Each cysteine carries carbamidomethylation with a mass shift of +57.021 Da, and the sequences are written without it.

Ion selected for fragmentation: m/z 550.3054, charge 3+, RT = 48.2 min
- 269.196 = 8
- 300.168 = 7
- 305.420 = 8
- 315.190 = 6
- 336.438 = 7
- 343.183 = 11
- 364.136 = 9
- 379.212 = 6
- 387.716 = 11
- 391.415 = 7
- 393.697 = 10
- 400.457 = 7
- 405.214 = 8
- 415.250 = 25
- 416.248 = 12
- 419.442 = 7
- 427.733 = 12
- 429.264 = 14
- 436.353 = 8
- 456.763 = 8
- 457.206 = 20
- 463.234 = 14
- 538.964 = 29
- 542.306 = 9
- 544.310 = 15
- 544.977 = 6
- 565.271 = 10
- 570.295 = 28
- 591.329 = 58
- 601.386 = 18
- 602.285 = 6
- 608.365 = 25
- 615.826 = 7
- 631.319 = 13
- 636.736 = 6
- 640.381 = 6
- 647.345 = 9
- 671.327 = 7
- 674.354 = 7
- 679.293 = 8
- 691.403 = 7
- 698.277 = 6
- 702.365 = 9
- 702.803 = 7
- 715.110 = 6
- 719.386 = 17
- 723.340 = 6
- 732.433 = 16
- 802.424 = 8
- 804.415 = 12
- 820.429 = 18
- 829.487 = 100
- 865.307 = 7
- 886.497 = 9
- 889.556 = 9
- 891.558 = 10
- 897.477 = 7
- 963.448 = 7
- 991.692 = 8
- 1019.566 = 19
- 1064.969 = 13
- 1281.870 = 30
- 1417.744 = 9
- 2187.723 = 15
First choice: KWLYQTPMDILIK - very likely
Modifications: none; Calculated monoisotopic mass: 1647.9058 Da
Peaks accounted for:
- 269.196 = 8 (?)
- 300.168 = 7 (?)
- 305.420 = 8 (?)
- 315.190 = 6 (?)
- 336.438 = 7 (?)
- 343.183 = 11 (?)
- 364.136 = 9 (?)
- 379.212 = 6 (?)
- 387.716 = 11 (?)
- 391.415 = 7 (?)
- 393.697 = 10 (?)
- 400.457 = 7 (?)
- 405.214 = 8 (internal-LYQ)
- 415.250 = 25 (y7^2)
- 416.248 = 12 (?)
- 419.442 = 7 (?)
- 427.733 = 12 (?)
- 429.264 = 14 (?)
- 436.353 = 8 (?)
- 456.763 = 8 (y8-18^2)
- 457.206 = 20 (?)
- 463.234 = 14 (internal-WLY)
- 538.964 = 29 (?)
- 542.306 = 9 (?)
- 544.310 = 15 (p-18^3)
- 544.977 = 6 (?)
- 565.271 = 10 (?)
- 570.295 = 28 (internal-PMDIL)
- 591.329 = 58 (b4)
- 601.386 = 18 (y5)
- 602.285 = 6 (?)
- 608.365 = 25 (?)
- 615.826 = 7 (?)
- 631.319 = 13 (?)
- 636.736 = 6 (?)
- 640.381 = 6 (?)
- 647.345 = 9 (?)
- 671.327 = 7 (?)
- 674.354 = 7 (?)
- 679.293 = 8 (?)
- 691.403 = 7 (?)
- 698.277 = 6 (?)
- 702.365 = 9 (b5-17)
- 702.803 = 7 (?)
- 715.110 = 6 (?)
- 719.386 = 17 (b5)
- 723.340 = 6 (?)
- 732.433 = 16 (y6)
- 802.424 = 8 (b6-18)
- 804.415 = 12 (?)
- 820.429 = 18 (b6)
- 829.487 = 100 (y7)
- 865.307 = 7 (?)
- 886.497 = 9 (?)
- 889.556 = 9 (?)
- 891.558 = 10 (?)
- 897.477 = 7 (?)
- 963.448 = 7 (?)
- 991.692 = 8 (?)
- 1019.566 = 19 (?)
- 1064.969 = 13 (?)
- 1281.870 = 30 (?)
- 1417.744 = 9 (?)
- 2187.723 = 15 (?)

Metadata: Sample origin: Flavobacterium johnsoniae. The protein sample was treated with trypsin for digestion. Measured on timsTOF Pro.